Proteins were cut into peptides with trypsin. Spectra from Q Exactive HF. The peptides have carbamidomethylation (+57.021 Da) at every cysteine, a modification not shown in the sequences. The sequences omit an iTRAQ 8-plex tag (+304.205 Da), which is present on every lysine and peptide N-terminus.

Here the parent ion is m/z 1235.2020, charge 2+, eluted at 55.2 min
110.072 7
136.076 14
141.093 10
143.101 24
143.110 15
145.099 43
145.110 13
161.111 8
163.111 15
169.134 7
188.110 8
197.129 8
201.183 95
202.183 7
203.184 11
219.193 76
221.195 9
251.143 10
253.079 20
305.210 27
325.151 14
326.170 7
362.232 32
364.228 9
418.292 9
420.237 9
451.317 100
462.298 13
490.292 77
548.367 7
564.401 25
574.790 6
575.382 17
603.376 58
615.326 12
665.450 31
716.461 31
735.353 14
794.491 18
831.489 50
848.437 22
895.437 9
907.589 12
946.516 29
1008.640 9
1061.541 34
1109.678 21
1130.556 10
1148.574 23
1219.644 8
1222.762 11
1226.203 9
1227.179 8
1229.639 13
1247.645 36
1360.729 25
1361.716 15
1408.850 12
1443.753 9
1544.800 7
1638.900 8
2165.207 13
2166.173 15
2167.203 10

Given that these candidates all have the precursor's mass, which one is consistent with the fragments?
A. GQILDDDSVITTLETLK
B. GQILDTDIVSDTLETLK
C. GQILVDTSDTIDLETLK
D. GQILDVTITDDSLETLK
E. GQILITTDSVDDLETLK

Answer: A (GQILDDDSVITTLETLK).

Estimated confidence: 99%
Ion assignments:
whole tag: 305.210
b1: 362.232
y1: 451.317
a2: 462.298
b2: 490.292
y2: 564.401
a3: 575.382
b3: 603.376
y3: 665.450
b4: 716.461
y4: 794.491
b5: 831.489
y5: 907.589
b6: 946.516
y6: 1008.640
b7: 1061.541
y7: 1109.678
b8-H2O: 1130.556
b8: 1148.574
a9: 1219.644
y8: 1222.762
precursor-H2O 2+: 1226.203
b9-H2O: 1229.639
b9: 1247.645
b10: 1360.729
y10: 1408.850
b11-H2O: 1443.753
b12-H2O: 1544.800
y12: 1638.900